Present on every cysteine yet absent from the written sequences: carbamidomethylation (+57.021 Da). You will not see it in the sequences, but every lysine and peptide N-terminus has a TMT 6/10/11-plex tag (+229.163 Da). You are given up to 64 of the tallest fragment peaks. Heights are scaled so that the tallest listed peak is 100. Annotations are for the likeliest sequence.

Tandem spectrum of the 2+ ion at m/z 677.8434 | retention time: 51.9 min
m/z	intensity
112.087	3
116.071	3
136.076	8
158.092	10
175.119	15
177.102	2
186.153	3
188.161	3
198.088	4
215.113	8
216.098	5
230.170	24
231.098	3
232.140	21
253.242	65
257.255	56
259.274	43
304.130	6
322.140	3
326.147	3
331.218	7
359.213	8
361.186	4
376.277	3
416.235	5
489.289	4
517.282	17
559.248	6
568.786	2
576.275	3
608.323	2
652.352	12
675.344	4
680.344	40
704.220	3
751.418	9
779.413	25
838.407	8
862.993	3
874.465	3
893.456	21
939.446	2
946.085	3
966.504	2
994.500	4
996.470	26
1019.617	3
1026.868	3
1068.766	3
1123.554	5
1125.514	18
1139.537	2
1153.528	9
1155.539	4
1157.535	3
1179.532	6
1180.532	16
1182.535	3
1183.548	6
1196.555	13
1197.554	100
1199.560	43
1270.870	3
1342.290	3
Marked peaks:
175.119  y1 +R
232.140  y2 +G
361.186  y3 +E
576.275  y5 +NT
675.344  y6 +V
838.407  y7 +Y
939.446  y8 +T
996.470  y9 +G
359.213  b1 +E
416.235  b2 +G
517.282  b3 +T
680.344  b4 +Y
779.413  b5 +V
893.456  b6 +N
994.500  b7 +T
1123.554  b8 +E
158.092  y1-NH3
215.113  y2-NH3
559.248  y5-NH3
331.218  a1
489.289  a3
652.352  a4
751.418  a5
966.504  a7
304.130  int. GTY-H2O
322.140  int. GTY
112.087  imm(R-NH3)
136.076  imm(Y)
230.170  whole tag
Possible peptides:
- EGTYVNTEGR | very high, 99%
Modifications: only the fixed ones
Mass error: -0.4 ppm
Share of listed intensity explained: 41%
Backbone bonds with an ion: 9 of 9
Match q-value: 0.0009
Protein match: NADH-ubiquinone oxidoreductase 75 kDa subunit, mitochondrial (MGAL_10B061494, A0A8B6H6W6)
Position in protein: 687-696
Neutral mass: 1353.672 Da
Order taken from the database: none

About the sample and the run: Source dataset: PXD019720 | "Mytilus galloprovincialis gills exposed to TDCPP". The sample was sourced from Mytilus galloprovincialis. Experimental condition: run type: fraction series; material: gills; mixed conditions: control, solvent control (acetone) and TDCPP 10 µg/L at 7 and 28 days; extract: high pH reversed-phase peptide fraction; fraction: fraction 1. Digestion enzyme: trypsin. The peptides were measured on LTQ Orbitrap Elite.